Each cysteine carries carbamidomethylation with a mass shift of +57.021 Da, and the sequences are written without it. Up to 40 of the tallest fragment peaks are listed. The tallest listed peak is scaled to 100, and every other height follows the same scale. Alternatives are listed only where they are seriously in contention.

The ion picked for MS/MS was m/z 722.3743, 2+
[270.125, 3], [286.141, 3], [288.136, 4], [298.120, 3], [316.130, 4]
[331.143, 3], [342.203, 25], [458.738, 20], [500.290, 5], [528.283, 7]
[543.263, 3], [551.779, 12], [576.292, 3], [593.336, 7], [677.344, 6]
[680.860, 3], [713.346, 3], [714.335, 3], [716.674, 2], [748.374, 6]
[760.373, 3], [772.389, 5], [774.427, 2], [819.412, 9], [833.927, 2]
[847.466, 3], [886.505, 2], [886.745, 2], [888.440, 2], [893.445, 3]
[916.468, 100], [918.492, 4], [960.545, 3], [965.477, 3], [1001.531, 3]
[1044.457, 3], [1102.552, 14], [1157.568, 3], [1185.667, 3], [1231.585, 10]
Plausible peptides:
1. VLEWPAATCALGR (prob. 0.99)
PTMs: only the fixed ones; Elemental formula: C64H102N18O18S; Theoretical neutral mass: 1442.7340 Da; Precursor error: +0.0 ppm; Share of listed intensity explained: 76%; Bonds covered: 7 of 12; From protein: Lipoprotein (MXAN_1477, Q1DC89); Order not fixed by the main ion series: V1-L2, C9-R13
Fragment ions: 916.468 is y9+, 342.203 is b3+, 458.738 is y9++, 1102.552 is y10+, 551.779 is y10++, 1231.585 is y11+, 819.412 is y8+, 528.283 is b4+, 677.344 is y6+, 748.374 is y7+, 500.290 is a4+, 288.136 is int. EW-CO, 316.130 is int. EW, 576.292 is y5+, 543.263 is y10-NH3++, 298.120 is int. EW-H2O

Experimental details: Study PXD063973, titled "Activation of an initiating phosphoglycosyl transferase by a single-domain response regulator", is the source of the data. Sample origin: Myxococcus xanthus DK 1622. Enzyme used for proteolysis: trypsin. The instrument in this experiment was Orbitrap Exploris 480; ions were fragmented by HCD.